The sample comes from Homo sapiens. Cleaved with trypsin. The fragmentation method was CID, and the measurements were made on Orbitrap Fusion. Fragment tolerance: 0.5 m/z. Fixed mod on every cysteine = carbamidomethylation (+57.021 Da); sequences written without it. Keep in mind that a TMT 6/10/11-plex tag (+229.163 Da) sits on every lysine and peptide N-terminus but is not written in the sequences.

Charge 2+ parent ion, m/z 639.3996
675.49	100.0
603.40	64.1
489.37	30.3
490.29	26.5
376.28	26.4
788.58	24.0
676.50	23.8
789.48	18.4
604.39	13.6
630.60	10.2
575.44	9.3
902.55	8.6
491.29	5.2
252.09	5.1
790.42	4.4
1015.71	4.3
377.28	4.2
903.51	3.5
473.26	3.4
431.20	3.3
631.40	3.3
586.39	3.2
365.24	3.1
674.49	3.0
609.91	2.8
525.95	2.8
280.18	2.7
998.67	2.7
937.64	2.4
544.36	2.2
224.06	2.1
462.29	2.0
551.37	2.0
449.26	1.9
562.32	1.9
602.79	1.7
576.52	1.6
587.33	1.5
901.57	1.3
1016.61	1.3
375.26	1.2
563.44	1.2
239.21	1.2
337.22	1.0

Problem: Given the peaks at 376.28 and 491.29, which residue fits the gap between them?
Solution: The observed gap, 115.01, agrees with the residue mass of aspartate (D), 115.03.

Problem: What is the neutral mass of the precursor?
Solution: With 1.00728 as the proton mass, (m/z − 1.00728) × 2 = 1276.785 Da.

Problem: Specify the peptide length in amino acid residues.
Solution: Number of residues: 7.

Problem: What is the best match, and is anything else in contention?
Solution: M[+15.9949]LIALDK, confident, 99%

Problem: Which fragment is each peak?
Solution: 376.28: y1 | 377.28: b1 | 462.29: a2 | 490.29: b2 | 491.29: y2 | 575.44: a3 | 603.40: b3 | 604.39: y3 | 630.60: precursor-H2O++ | 674.49: b4 | 675.49: y4 | 676.50: y4 M+1 | 788.58: y5 | 902.55: b6 | 903.51: b6 M+1

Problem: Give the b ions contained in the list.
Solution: b1, b2, b3, b4 and b6.

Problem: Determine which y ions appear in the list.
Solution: y1, y2, y3, y4 and y5.